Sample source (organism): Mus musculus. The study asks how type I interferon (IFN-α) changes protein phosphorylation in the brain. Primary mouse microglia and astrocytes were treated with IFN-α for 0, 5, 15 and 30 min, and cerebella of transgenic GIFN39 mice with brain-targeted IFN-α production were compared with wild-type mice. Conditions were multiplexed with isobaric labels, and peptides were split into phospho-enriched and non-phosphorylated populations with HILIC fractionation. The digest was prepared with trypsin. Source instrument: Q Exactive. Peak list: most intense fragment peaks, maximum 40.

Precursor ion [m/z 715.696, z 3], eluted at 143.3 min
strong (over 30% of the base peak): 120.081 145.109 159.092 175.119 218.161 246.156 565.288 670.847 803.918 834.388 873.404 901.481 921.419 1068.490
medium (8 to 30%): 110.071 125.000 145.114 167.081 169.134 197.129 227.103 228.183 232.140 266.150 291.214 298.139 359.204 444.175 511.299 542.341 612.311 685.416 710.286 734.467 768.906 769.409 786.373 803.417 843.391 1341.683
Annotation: y1 +R (175.119), y2 +G (232.140), y4 +FW (565.288), y7 +PGD (834.388), y8 +S (921.419), y9 +F (1068.490), y10^2 +K(+144.10) (670.847), y12^2 +PV (768.906), b1 +(+144.10)-T (246.156), y13-H3PO4^2 (803.417), y15-H3PO4^2 (901.481), b4-H3PO4 (511.299), a1 (218.161), internal PV-CO (169.134), internal PV (197.129), F immonium (120.081), W immonium (159.092), intact tag (145.109), y12^2 iso1 (769.409)
Hits:
1. (+144.10)-TPVS(+79.97)PVK(+144.10)FSPGDFWGR - high
Mods: an iTRAQ 4-plex tag on the N-terminus, phosphorylation on S4 and an iTRAQ 4-plex tag on K7; Molecular formula: C92[13C]6H146N23[15N]2O27P; Calculated mass: 2144.0700 Da; Explained intensity: 64%; Neutral mass: 2144.066 Da; Order not fixed by the main ion series: P2-S4, P5-V6, P10-D12, F13-W14